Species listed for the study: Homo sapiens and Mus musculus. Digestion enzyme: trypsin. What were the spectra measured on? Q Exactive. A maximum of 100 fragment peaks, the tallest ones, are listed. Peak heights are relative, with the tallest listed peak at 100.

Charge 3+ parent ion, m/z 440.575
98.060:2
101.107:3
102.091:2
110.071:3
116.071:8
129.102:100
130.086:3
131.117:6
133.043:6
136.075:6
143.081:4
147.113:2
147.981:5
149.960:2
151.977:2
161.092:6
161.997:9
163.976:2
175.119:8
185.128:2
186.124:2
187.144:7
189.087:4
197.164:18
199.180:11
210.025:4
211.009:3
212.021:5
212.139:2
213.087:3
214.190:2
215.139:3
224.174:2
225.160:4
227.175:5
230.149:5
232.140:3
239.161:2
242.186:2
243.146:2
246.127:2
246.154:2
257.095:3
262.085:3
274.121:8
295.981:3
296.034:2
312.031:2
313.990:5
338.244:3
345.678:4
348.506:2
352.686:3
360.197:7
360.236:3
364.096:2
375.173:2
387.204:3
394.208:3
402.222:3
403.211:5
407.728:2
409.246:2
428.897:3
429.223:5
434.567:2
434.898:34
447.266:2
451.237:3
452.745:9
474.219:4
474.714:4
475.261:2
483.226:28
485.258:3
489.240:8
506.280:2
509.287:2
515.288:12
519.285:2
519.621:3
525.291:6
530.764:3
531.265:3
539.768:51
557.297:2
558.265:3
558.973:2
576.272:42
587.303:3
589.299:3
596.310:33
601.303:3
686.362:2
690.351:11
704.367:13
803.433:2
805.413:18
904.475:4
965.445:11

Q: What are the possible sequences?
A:
  KILC(cam)TKSENAR, probability 99%

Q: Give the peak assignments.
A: 175.12 -> y(1), 246.15 -> y(2), 360.20 -> y(3), 489.24 -> y(4), 576.27 -> y(5), 704.37 -> y(6), 352.69 -> y(6)²⁺, 805.41 -> y(7), 403.21 -> y(7)²⁺, 965.45 -> y(8), 483.23 -> y(8)²⁺, 539.77 -> y(9)²⁺, 596.31 -> y(10)²⁺, 242.19 -> b(2), 558.27 -> y(5)-H2O, 686.36 -> y(6)-H2O, 394.21 -> y(7)-H2O²⁺, 474.22 -> y(8)-H2O²⁺, 474.71 -> y(8)-NH3²⁺, 530.76 -> y(9)-H2O²⁺, 587.30 -> y(10)-H2O²⁺, 224.17 -> b(2)-H2O, 225.16 -> b(2)-NH3, 338.24 -> b(3)-NH3, 407.73 -> b(7)-NH3²⁺, 101.11 -> a(1), 214.19 -> a(2), 434.57 -> precursor-H2O³⁺, 434.90 -> precursor-NH3³⁺, 199.18 -> int. IL-CO, 212.14 -> int. TK-H2O, 227.18 -> int. IL, 230.15 -> int. TK, 246.13 -> int. LC(cam)-CO, 262.09 -> int. C(cam)T, 274.12 -> int. LC(cam), 387.20 -> int. ILC(cam), 133.04 -> Imm-C(cam), 531.27 -> y(9)-H2O²⁺ M+1